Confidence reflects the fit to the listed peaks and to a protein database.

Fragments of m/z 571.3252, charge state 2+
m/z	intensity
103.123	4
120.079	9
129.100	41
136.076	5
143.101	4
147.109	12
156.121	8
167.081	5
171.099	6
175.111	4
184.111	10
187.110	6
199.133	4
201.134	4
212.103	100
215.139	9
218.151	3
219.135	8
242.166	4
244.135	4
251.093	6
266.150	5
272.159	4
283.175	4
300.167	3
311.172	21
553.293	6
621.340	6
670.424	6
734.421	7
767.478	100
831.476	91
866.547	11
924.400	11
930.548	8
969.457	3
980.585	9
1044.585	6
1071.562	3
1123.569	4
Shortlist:
* PNVPIVM(ox)VTR - 99%
Modifications: oxidation on M7
Mass error: +2.9 ppm
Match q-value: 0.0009
Measured neutral mass: 1140.636 Da
Residues whose order the peaks leave open: V6-R10
Labelled peaks: 621.340 y5, 734.421 y6, 831.476 y7, 930.548 y8, 1044.585 y9, 212.103 b2, 311.172 b3, 670.424 y6-CH4SO, 767.478 y7-CH4SO, 866.547 y8-CH4SO, 980.585 y9-CH4SO, 283.175 a3

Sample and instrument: Digest: trypsin.